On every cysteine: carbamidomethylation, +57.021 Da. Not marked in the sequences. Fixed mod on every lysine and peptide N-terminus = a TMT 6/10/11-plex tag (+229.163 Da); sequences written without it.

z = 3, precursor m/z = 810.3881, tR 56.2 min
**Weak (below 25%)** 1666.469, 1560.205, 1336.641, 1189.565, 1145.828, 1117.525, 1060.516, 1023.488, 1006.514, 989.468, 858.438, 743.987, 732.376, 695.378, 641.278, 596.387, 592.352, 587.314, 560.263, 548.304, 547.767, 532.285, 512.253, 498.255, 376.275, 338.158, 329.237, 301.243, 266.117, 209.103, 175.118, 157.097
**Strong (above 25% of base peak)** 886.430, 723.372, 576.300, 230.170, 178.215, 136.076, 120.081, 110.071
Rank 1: VSCFYHAFAGAEQAETAANR
P(correct): 99%
Chemical formula: C103[13C]4H158N29[15N]O33S
Monoisotopic mass: 2428.1433 Da
Precursor mass error: -0.3 ppm
Bonds covered: 12 of 19
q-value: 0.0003
Neutral mass: 2428.142 Da
Residues the ladder does not order: S2-C3, F8-A9, E12-Q13, A14-E15, T16-N19
Ions assigned: imm. H = 110.071, imm. F = 120.081, imm. Y = 136.076, y1 = 175.118, internal HA = 209.103, intact tag = 230.170, a1 = 301.243, b1 = 329.237, b6^2 = 512.253, y5 = 532.285, b7^2 = 547.767, a3 = 548.304, b3 = 576.300, a4 = 695.378, b4 = 723.372, y7 = 732.376, a5 = 858.438, b5 = 886.430, y9 = 989.468, b6 = 1023.488, y10 = 1060.516, y11 = 1117.525

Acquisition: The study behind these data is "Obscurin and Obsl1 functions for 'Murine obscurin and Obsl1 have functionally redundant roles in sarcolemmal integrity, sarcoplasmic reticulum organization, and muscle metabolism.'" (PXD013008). Sample organism: Mus musculus. Sample conditions: run type: fraction series; material: tibialis anterior muscle. Proteins were proteolysed with trypsin. Spectra from LTQ Orbitrap Elite, fragmentation method HCD.